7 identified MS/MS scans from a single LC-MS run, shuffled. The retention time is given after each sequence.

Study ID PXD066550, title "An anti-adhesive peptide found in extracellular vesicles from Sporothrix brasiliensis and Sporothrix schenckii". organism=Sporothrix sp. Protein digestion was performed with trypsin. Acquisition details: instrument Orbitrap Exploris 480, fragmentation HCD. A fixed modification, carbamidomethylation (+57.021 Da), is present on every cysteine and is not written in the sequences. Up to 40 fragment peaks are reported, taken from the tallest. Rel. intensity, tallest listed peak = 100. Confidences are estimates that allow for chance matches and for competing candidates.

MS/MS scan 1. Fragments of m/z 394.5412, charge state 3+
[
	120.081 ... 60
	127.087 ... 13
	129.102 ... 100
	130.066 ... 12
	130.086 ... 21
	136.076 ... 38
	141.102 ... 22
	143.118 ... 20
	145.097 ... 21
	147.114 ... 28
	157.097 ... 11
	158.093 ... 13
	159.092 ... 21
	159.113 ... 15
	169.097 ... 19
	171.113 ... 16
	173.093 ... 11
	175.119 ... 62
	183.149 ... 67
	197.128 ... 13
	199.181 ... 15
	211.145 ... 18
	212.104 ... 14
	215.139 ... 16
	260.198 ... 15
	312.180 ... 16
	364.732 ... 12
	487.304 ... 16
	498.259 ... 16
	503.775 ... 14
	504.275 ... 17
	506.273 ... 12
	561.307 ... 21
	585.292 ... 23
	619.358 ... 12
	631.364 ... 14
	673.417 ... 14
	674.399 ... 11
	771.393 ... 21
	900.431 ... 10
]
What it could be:
- APIESVSWHR (99%)
Annotation: a2 141.10; y1-NH3 158.09; immonium W 159.09; b2 169.10; y1 175.12; y2 312.18; b5 498.26; y4 585.29; y6 771.39; y7 900.43
Recorded at 42.7 min

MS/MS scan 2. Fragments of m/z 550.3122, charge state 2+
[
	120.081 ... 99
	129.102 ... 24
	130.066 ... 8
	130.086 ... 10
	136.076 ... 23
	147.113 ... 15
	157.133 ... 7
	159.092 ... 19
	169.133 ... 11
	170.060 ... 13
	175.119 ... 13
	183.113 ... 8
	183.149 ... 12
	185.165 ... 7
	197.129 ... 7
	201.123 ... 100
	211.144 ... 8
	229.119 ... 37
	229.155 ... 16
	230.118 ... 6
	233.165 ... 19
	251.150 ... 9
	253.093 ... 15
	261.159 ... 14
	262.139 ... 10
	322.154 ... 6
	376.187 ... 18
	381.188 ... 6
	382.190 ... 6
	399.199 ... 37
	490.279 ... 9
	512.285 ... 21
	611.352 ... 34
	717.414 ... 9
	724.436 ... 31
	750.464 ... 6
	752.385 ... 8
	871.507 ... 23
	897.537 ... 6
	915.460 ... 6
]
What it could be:
- DLFLVIHDK (99%)
Annotation: immonium F 120.08; y1-H2O 129.10; y1-NH3 130.09; y1 147.11; a2 201.12; b2 229.12; int. LF-CO 233.17; int. IH 251.15; int. HD 253.09; int. LF 261.16; y2 262.14; b3 376.19; y3-H2O 381.19; y3 399.20; y4 512.29; y5 611.35; y6 724.44; y7 871.51
Recorded at 69.4 min

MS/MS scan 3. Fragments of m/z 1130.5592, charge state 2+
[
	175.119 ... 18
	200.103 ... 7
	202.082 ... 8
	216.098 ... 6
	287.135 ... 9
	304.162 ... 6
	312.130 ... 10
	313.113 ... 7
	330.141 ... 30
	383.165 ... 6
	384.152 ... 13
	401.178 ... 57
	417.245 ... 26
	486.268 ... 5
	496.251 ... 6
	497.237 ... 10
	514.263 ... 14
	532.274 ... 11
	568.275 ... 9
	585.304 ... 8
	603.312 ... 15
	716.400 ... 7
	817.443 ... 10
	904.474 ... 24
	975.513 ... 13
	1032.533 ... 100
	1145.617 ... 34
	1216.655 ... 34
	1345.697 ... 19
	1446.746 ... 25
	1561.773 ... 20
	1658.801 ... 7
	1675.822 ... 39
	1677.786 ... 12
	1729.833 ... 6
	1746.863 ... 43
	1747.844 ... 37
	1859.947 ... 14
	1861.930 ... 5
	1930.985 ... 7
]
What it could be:
- NSQALANDTEAIGASTLADLER (99%)
Annotation: y1 175.12; int. QA 200.10; b2 202.08; int. SQ 216.10; y2-NH3 287.14; y2 304.16; b3-H2O 312.13; b3-NH3 313.11; b3 330.14; b4-H2O 383.17; b4-NH3 384.15; b4 401.18; y3 417.25; a5 486.27; b5-H2O 496.25; b5-NH3 497.24; b5 514.26; y4 532.27; b6-NH3 568.28; b6 585.30; y5 603.31; y6 716.40; y7 817.44; y8 904.47; y9 975.51; y10 1032.53; y11 1145.62; y12 1216.66; y13 1345.70; y14 1446.75; y15 1561.77; y16-NH3 1658.80; y16 1675.82; y17-NH3 1729.83; y17 1746.86; y18 1859.95; y19 1930.99
Recorded at 91.6 min

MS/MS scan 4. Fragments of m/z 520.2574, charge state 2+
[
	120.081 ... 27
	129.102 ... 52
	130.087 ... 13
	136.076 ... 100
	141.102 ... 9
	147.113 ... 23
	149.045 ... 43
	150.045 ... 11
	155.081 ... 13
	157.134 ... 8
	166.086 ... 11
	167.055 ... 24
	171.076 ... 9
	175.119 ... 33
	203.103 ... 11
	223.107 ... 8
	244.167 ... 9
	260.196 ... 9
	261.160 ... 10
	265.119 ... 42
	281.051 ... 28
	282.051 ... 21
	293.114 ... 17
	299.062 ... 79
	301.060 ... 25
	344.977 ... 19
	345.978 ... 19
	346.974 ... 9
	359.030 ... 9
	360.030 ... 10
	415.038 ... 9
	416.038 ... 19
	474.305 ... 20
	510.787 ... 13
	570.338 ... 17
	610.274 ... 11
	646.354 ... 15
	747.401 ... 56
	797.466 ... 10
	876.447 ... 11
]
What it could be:
- YETGDLSVR (99%)
Annotation: immonium Y 136.08; y1 175.12; a2 265.12; b2 293.11; y4 474.31; y6 646.35; y7 747.40; y8 876.45
Recorded at 36.3 min

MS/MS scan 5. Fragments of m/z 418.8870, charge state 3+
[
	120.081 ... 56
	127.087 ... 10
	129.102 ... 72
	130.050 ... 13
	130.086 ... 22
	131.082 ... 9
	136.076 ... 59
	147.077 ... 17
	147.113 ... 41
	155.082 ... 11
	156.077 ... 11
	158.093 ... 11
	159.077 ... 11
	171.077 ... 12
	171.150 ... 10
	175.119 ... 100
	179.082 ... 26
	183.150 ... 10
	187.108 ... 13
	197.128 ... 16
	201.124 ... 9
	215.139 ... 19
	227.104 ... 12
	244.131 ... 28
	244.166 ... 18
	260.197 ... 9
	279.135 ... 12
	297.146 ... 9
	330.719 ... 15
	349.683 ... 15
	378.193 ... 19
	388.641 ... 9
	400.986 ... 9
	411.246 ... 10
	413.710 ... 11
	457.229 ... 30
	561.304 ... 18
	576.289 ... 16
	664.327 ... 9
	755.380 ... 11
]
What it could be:
- ELVSAGHDASLR (99%)
Annotation: y1-NH3 158.09; y1 175.12; a2 215.14; y6²⁺ 349.68; y7²⁺ 378.19; y8²⁺ 413.71; y9²⁺ 457.23; y5 561.30; y7 755.38
Recorded at 30.4 min

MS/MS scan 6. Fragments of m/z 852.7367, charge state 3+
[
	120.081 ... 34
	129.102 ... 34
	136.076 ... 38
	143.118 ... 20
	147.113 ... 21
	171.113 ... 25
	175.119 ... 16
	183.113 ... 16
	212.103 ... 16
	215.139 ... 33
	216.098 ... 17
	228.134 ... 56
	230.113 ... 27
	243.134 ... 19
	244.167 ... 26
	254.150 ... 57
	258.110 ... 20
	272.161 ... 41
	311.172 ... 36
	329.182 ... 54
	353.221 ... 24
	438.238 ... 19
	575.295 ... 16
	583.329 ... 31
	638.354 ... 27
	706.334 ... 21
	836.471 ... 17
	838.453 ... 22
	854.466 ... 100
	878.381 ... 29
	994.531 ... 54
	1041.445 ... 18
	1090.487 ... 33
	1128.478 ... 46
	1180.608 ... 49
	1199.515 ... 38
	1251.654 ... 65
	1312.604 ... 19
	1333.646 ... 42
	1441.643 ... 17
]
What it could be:
- LNTLMGQTQQELASYGDMHFSGK (99%)
Annotation: immonium F 120.08; y1-H2O 129.10; immonium Y 136.08; y1 147.11; b2 228.13; int. LAS-H2O 254.15; int. LAS 272.16; b3-H2O 311.17; b3 329.18; y4 438.24; y5 575.30; y6 706.33; y8 878.38; y9 1041.45; y10 1128.48; y11 1199.52; y12 1312.60; y13 1441.64
Recorded at 89.9 min

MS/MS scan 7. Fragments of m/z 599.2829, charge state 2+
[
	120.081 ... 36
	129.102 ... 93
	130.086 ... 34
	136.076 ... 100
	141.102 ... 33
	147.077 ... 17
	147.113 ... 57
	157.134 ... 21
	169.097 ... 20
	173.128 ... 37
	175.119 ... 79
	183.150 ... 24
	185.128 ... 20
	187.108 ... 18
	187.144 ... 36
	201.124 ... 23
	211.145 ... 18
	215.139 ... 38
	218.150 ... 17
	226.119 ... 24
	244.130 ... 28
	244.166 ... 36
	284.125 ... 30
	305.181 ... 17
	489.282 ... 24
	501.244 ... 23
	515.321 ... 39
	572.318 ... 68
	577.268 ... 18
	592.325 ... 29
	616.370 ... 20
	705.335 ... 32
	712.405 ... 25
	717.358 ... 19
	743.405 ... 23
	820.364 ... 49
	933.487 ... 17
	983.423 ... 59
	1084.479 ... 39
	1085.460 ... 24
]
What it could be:
- ITYDQLCER (99%)
Annotation: immonium Y 136.08; y1 175.12; a2 187.14; b2 215.14; y5 705.34; y6 820.36; y7 983.42; y8 1084.48
Recorded at 44.6 min